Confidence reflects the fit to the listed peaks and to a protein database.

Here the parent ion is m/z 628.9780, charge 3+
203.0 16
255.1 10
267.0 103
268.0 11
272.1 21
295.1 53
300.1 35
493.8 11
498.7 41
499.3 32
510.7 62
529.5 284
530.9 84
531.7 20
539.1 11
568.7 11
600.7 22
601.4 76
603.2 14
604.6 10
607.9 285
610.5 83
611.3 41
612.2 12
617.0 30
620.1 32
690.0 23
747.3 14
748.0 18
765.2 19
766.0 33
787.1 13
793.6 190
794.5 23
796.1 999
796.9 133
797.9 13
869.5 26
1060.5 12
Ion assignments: 267.0 is a2 | 295.1 is b2 | 498.7 is y13(3+) | 530.9 is y14(3+) | 690.0 is y12(2+) | 796.1 is y14(2+) | 869.5 is y15(2+)
Rank 1: M[+15.9949]FPDLESEFQAAISRK 90%
Modifications: oxidation on M1; Elemental formula: C83H129N21O27S; Theoretical neutral mass: 1883.9087 Da; Mass error: +1.8 ppm; Matched intensity: 45%; Backbone bonds with an ion: 4 of 15; Precursor neutral mass: 1883.912 Da; Order not fixed by the main ion series: L5-K16

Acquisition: The sample: run type: standard; material: synthetic tryptic peptide pool. The peptide ions were fragmented by CID; the mass spectrometer was Orbitrap Fusion ETD. Expect fragment mass errors of up to 0.5 m/z. Sample: chemically synthesised peptides.